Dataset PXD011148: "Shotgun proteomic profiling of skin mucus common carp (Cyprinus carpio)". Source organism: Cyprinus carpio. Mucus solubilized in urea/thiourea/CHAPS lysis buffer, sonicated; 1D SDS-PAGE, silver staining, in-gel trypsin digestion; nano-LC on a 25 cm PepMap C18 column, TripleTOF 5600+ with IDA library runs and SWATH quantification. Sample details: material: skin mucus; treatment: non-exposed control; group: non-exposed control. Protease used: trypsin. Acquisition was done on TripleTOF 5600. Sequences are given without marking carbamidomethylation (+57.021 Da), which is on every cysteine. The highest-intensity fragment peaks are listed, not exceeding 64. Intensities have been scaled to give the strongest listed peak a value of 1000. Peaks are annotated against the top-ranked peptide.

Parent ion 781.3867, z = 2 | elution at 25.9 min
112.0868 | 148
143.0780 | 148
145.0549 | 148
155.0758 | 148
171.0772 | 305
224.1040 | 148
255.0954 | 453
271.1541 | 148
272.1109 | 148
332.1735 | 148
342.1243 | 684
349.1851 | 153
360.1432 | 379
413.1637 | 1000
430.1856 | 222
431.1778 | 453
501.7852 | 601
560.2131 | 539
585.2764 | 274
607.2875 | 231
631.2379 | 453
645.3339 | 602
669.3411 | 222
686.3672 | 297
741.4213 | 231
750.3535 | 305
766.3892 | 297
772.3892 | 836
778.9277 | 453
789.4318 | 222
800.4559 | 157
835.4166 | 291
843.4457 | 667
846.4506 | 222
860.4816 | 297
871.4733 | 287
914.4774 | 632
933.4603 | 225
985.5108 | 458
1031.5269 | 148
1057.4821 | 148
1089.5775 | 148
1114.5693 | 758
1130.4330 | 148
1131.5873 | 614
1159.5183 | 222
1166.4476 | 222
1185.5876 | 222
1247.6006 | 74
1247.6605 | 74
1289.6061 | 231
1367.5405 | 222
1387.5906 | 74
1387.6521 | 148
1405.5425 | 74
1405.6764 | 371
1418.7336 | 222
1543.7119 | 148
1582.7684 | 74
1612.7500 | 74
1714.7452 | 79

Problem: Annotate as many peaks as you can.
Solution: 112.0868: Imm-R-NH3, 255.0954: b2-H2O, 342.1243: b3-H2O, 360.1432: b3, 413.1637: b4-H2O, 431.1778: b4, 501.7852: y10(2+), 560.2131: b5, 645.3339: y13(2+), 772.3892: parent-H2O(2+), 789.4318: y7, 843.4457: y8-NH3, 860.4816: y8, 914.4774: y9-NH3, 985.5108: y10-NH3, 1057.4821: b11, 1114.5693: y11-NH3, 1131.5873: y11, 1185.5876: y12-NH3, 1387.6521: b14

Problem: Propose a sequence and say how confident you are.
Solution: {"[Acetyl]-TESAEAAAANVSSRR": 0.99}

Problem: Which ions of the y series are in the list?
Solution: y7, y8, y10, y11 and y13.

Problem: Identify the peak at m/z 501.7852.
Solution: The peak at m/z 501.7852 belongs to y10(2+), i.e. the last 10 residues (AAAANVSSRR), charge 2+.

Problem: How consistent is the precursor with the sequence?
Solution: The mass error is +6.2 ppm, as the calculated m/z is 781.3819.